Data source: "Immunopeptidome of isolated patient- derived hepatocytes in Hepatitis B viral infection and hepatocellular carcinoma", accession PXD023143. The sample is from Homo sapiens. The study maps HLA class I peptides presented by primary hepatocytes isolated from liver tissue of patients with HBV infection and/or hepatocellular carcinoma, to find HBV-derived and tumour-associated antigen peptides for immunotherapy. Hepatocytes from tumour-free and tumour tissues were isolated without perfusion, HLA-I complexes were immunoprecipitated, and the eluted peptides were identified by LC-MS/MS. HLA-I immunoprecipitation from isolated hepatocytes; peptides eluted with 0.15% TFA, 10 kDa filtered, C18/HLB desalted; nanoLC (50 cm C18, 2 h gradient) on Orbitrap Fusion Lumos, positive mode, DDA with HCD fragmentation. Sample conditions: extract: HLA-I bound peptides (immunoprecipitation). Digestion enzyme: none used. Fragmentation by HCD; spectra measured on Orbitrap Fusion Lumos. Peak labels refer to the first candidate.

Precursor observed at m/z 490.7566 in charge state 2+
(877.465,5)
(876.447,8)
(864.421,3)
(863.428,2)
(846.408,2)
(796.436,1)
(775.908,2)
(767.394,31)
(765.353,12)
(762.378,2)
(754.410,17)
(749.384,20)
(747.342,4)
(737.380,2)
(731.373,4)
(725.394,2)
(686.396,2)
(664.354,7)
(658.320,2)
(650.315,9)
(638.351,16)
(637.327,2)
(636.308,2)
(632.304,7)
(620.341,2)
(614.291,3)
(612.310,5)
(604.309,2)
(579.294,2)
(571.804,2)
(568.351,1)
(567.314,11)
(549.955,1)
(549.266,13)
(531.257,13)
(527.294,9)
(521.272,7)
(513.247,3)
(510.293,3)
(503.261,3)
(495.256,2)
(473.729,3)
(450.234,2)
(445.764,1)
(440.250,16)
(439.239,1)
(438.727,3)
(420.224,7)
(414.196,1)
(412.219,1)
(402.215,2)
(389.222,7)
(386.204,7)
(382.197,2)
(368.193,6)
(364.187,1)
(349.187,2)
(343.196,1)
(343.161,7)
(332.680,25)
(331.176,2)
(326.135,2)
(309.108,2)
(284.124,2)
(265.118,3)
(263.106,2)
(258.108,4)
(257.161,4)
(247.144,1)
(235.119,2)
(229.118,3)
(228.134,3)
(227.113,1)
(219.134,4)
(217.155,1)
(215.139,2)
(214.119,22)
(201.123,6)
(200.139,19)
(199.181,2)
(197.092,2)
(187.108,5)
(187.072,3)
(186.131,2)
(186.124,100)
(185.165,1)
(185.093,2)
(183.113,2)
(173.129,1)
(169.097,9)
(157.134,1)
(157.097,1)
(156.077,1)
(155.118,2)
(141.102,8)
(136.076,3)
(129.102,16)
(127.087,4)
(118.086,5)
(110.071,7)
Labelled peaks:
mz,ion
118.086,y1
136.076,immonium Y
186.124,a2
197.092,b2-NH3
201.123,y2-H2O
214.119,b2
219.134,y2
229.118,internal VE
257.161,internal AGK
258.108,internal EAG
265.118,internal YT
326.135,b3-NH3
343.161,b3
349.187,internal GKY
364.187,y3-H2O
382.197,y3
386.204,a4
414.196,b4
420.224,internal AGKY
450.234,internal GKYT
510.293,y4
567.314,y5
620.341,y6-H2O
638.351,y6
749.384,y7-H2O
762.378,b7
767.394,y7
846.408,b8-NH3
863.428,b8
Peptide candidates:
* NVEAGKYTV, 0.99
Mods: none | Chemical formula: C43H69N11O15 | Intensity explained: 46% | Bond coverage: 7 of 8 | Protein match: Hydroxymethylglutaryl-CoA synthase, mitochondrial (HMGCS2, P54868) | Position in protein: 78-86 | Taxon: Homo sapiens | Stretches of unproven order: N1-V2